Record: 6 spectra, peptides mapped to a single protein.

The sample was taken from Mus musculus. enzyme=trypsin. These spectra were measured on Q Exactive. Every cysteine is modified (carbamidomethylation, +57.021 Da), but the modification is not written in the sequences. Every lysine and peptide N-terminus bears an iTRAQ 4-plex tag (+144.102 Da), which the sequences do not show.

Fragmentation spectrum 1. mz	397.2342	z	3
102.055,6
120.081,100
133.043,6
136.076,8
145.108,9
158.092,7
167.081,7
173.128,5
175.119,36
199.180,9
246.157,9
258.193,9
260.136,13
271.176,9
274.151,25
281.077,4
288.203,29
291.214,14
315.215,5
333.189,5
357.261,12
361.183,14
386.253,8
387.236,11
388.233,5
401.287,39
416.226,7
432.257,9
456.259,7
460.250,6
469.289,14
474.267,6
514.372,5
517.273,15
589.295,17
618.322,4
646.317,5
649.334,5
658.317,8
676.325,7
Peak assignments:
y1 +R: 175.119
y2 +L: 288.203
y3 +I: 401.287
y4 +L: 514.372
b1 +E: 274.151
b2 +I: 387.236
b3 +S: 474.267
b4 +D: 589.295
b5 +S: 676.325
y1-NH3: 158.092
y2-NH3: 271.176
b3-H2O: 456.259
b5-H2O: 658.317
a1: 246.157
immonium E: 102.055
tag ion: 145.108
Best match: EISDSLILR
Confidence: very strong

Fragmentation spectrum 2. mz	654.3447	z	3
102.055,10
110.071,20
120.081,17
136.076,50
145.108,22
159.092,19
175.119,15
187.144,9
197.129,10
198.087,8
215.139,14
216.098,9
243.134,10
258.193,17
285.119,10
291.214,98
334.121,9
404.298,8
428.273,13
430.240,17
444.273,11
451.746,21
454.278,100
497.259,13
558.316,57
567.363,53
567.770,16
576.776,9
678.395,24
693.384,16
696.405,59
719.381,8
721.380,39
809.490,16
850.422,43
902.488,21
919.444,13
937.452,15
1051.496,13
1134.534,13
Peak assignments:
y1 +K: 291.214
y2 +Y: 454.278
y3 +L: 567.363
y4 +E: 696.405
y5 +L: 809.490
b1 +I: 258.193
b2 +W: 444.273
b3 +N: 558.316
b4 +Y: 721.380
b5 +E: 850.422
b6 +S: 937.452
b7 +N: 1051.496
y4-H2O: 678.395
b6-H2O: 919.444
b8-H2O: 1134.534
a4: 693.384
int. TL-CO: 187.144
int. TL-H2O: 197.129
int. NT-H2O: 198.087
int. TL: 215.139
int. NT: 216.098
int. LE: 243.134
immonium E: 102.055
immonium Y: 136.076
immonium W: 159.092
tag ion: 145.108
Best match: IWNYESNTLELYK
Confidence: very strong

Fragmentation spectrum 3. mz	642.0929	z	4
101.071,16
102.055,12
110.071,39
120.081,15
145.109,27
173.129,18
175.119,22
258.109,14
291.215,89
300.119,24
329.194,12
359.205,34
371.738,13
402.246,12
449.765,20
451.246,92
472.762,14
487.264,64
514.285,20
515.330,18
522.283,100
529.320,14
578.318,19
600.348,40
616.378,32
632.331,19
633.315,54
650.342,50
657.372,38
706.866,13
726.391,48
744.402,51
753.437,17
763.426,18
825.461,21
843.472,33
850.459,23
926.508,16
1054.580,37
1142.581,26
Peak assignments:
y1 +R: 175.119
y4 +AGV: 402.246
y5 +I: 515.330
y6 +T: 616.378
y7 +H: 753.437
y10 +PGF: 1054.580
b3 +LRD: 529.320
b4²⁺ +Q: 329.194
b6²⁺ +IQ: 449.765
b7²⁺ +E: 514.285
b8²⁺ +Q: 578.318
b10²⁺ +EQ: 706.866
immonium Q: 101.071
immonium E: 102.055
immonium H: 110.071
immonium F: 120.081
tag ion: 145.109
Best match: LRDQIQEQEQVPGFHTIAGVR
Confidence: very strong

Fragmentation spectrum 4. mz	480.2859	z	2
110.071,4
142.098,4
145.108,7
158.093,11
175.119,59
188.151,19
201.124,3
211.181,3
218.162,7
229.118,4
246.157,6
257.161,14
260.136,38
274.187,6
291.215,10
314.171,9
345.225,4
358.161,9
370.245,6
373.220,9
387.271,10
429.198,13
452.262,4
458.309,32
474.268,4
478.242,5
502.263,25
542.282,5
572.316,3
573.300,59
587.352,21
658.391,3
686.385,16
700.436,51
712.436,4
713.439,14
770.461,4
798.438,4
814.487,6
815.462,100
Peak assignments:
y1 +R: 175.119
y2 +V: 274.187
y3 +L: 387.271
y4 +A: 458.309
y5 +E: 587.352
y6 +L: 700.436
b1 +D: 260.136
b2 +L: 373.220
b3 +E: 502.263
b4 +A: 573.300
b5 +L: 686.385
y1-NH3: 158.093
y2-NH3: 257.161
y3-NH3: 370.245
a2: 345.225
a3: 474.268
a5: 658.391
int. LEA: 314.171
tag ion: 145.108
Best match: DLEALVR
Confidence: very strong

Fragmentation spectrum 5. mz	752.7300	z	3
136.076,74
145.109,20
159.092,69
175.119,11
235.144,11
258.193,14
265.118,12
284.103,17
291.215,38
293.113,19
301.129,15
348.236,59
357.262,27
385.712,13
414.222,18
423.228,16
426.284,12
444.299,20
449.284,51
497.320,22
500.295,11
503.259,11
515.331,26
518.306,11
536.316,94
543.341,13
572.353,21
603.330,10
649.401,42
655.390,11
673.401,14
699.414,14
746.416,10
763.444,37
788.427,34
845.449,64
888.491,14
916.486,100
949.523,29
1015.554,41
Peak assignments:
y1 +K: 291.215
y2 +G: 348.236
y3 +T: 449.284
y4 +S: 536.316
y5 +L: 649.401
y6 +N: 763.444
y7 +W: 949.523
b1 +L: 258.193
b2 +V: 357.262
b3 +S: 444.299
b4 +A: 515.331
b5 +G: 572.353
b6 +T: 673.401
b7 +D: 788.427
b8 +G: 845.449
b9 +A: 916.486
b10 +V: 1015.554
y4-H2O: 518.306
y6-NH3: 746.416
b3-H2O: 426.284
b4-H2O: 497.320
b6-H2O: 655.390
a9: 888.491
int. YE-CO: 265.118
int. YE: 293.113
int. WN: 301.129
immonium Y: 136.076
immonium W: 159.092
tag ion: 145.109
Best match: LVSAGTDGAVYEWNLSTGK
Confidence: very strong

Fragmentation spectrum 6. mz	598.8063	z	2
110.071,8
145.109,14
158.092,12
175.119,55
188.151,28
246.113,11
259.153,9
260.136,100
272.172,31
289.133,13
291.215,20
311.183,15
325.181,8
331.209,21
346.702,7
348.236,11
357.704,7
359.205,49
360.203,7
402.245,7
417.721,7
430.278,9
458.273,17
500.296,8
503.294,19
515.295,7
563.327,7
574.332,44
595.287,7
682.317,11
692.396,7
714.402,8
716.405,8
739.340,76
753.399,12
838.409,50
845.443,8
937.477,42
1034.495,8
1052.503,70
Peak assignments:
y1 +R: 175.119
y5: 595.287
y6 +S: 682.317
y7 +G: 739.340
y8 +V: 838.409
y9 +V: 937.477
b1 +D: 260.136
b2 +V: 359.205
b3 +V: 458.273
b4 +G: 515.295
y1-NH3: 158.092
y2-NH3: 289.133
a2: 331.209
a3: 430.278
tag ion: 145.109
Best match: DVVGSTSTMR
Confidence: very strong

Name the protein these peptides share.
Cilia- and flagella-associated protein 57 (Cfap57, Q9D180).

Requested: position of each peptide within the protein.
IWNYESNTLELYK (414-426), LVSAGTDGAVYEWNLSTGK (526-544), EISDSLILR (579-587), DLEALVR (1044-1050), DVVGSTSTMR (1183-1192), LRDQIQEQEQVPGFHTIAGVR (1213-1233).

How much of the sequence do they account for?
79 out of 1249 residues (6%).